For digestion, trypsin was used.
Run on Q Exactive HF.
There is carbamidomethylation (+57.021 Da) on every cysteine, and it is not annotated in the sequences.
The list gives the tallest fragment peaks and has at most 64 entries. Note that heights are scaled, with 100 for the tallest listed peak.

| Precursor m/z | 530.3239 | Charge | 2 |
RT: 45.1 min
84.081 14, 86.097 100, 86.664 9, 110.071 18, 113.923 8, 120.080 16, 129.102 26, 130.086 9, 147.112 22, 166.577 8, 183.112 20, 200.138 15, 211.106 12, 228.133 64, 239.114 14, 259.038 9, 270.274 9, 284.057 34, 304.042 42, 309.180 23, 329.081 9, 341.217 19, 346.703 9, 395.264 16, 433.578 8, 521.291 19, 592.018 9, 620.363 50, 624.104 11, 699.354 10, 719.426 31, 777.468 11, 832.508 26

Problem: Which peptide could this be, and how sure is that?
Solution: LNIVVSSSLK - firm, 99%

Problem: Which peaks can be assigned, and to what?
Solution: 84.081 (imm K-NH3), 86.097 (imm L/I), 129.102 (y1-H2O), 130.086 (y1-NH3), 147.112 (y1), 200.138 (a2), 211.106 (b2-NH3), 228.133 (b2), 341.217 (b3), 521.291 (y5), 620.363 (y6), 719.426 (y7), 832.508 (y8)

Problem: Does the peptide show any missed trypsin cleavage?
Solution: No, none.

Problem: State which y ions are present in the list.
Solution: y1, y5, y6, y7 and y8.

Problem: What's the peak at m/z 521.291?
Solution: That peak, m/z 521.291, is y5: the last 5 residues (SSSLK), charge 1+.

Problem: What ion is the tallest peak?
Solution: The ion imm L/I accounts for m/z 86.097: the immonium ion of leucine or isoleucine.